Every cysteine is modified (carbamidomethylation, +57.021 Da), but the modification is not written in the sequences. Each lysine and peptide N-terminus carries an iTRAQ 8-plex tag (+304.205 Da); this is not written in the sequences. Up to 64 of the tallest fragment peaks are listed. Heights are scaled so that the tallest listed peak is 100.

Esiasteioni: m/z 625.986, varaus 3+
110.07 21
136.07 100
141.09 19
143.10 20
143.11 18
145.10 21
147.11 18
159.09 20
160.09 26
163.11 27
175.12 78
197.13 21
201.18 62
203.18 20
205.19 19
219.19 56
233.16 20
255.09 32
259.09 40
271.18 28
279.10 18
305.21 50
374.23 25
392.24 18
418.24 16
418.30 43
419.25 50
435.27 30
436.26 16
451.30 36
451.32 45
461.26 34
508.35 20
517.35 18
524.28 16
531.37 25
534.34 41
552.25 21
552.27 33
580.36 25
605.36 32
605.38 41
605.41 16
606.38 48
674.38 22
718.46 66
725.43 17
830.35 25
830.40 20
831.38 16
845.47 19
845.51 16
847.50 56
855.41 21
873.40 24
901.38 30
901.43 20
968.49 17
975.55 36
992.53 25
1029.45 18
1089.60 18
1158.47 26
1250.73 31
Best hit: SCYN[Deamidated]AQEIAVFLR
Match confidence: 95%
Mods: deamidation on N4; Calculated monoisotopic mass: 1874.9503 Da; Matched intensity: 34%; Backbone bonds with an ion: 10 of 12; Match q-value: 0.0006; Precursor neutral mass: 1874.936 Da
Identified fragments: 136.07 = immonium Y, 175.12 = y1, 718.46 = y6, 847.50 = y7, 305.21 = whole tag, 605.38 = y5, 534.34 = y4, 975.55 = y8, 552.27 = b2, 435.27 = y3, 271.18 = y2-NH3, 830.35 = b4, 392.24 = b1, 1029.45 = b6, 524.28 = a2, 418.24 = y3-NH3

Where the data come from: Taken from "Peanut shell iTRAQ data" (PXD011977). Taxon: Arachis hypogaea. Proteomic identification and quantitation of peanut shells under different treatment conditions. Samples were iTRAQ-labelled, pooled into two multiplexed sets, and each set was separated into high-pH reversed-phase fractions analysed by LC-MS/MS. Protease for the digest: trypsin. Acquisition was done on TripleTOF 5600.